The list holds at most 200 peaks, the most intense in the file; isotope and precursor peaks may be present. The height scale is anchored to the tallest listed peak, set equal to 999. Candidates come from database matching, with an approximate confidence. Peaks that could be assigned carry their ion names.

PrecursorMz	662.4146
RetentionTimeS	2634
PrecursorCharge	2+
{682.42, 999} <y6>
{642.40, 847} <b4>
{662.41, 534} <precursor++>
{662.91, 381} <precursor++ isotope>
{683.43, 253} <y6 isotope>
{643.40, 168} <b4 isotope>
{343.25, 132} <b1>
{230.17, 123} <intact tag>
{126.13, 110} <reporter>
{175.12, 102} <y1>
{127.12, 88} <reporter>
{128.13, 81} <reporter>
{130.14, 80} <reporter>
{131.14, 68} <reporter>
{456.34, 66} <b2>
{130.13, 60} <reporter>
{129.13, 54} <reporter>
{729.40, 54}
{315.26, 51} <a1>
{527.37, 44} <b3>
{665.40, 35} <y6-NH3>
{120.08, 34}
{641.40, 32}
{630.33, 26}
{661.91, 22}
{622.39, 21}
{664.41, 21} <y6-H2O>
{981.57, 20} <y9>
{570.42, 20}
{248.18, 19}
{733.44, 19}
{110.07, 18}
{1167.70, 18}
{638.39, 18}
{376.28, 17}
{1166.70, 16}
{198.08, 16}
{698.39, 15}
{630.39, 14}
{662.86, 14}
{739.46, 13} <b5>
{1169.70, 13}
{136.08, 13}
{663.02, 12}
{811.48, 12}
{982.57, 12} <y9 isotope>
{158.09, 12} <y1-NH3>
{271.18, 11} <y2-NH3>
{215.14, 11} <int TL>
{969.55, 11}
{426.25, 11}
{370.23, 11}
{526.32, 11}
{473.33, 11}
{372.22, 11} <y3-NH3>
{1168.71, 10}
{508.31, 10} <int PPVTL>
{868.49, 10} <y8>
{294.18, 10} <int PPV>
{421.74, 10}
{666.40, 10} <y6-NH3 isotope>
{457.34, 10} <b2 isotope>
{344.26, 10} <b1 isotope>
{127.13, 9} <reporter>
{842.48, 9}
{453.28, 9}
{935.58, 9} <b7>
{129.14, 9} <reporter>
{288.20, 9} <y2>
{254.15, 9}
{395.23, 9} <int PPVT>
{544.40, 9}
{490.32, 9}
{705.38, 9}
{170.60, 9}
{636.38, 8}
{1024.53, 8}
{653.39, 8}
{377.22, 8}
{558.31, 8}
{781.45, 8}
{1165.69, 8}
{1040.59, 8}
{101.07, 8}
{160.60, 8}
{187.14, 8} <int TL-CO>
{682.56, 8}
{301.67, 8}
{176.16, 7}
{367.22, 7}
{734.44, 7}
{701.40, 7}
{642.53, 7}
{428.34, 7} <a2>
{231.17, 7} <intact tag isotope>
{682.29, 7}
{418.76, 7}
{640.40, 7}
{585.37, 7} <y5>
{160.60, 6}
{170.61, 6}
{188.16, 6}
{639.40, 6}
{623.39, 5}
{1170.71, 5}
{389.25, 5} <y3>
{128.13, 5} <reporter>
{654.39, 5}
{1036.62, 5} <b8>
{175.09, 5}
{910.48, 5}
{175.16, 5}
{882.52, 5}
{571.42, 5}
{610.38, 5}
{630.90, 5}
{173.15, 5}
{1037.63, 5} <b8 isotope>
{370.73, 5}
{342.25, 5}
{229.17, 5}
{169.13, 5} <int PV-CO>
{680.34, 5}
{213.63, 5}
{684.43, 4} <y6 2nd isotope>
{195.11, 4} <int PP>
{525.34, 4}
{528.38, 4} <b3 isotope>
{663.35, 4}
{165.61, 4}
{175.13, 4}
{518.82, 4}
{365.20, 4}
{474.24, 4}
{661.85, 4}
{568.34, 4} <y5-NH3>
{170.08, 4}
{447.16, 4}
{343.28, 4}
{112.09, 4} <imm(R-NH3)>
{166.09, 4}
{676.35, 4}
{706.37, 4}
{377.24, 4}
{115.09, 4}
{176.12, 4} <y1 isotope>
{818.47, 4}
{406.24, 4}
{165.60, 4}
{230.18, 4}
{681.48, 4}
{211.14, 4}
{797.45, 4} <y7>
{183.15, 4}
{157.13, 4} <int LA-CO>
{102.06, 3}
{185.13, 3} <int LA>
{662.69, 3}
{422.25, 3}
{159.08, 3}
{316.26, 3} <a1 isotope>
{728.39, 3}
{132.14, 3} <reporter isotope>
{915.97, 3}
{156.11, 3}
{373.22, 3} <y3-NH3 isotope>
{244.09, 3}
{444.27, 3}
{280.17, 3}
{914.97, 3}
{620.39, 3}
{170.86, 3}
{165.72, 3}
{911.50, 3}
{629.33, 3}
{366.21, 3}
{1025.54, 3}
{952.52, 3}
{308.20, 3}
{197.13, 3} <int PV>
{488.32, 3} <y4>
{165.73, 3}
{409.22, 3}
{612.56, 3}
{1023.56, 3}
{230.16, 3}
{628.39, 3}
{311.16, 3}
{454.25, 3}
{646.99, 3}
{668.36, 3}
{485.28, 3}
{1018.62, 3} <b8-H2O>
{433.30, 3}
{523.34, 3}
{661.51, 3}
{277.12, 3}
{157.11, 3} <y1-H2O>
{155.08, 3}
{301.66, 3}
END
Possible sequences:
1. [TMT6plex]-LLADPPVTLR	confident, 99%
Modifications: a TMT 6/10/11-plex tag on the N-terminus; Elemental formula: C58[13C]4H107N14[15N]O16; Monoisotopic mass: 1322.8125 Da; Error: +1.6 ppm; Share of listed intensity explained: 82%; Neutral mass: 1322.815 Da

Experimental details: The sample was sourced from Oceanidesulfovibrio marinus. Experimental condition: run type: fraction series; strain: CS1; material: cells. Proteins were subjected to digestion with trypsin. Instrument and fragmentation method: Q Exactive Plus, HCD.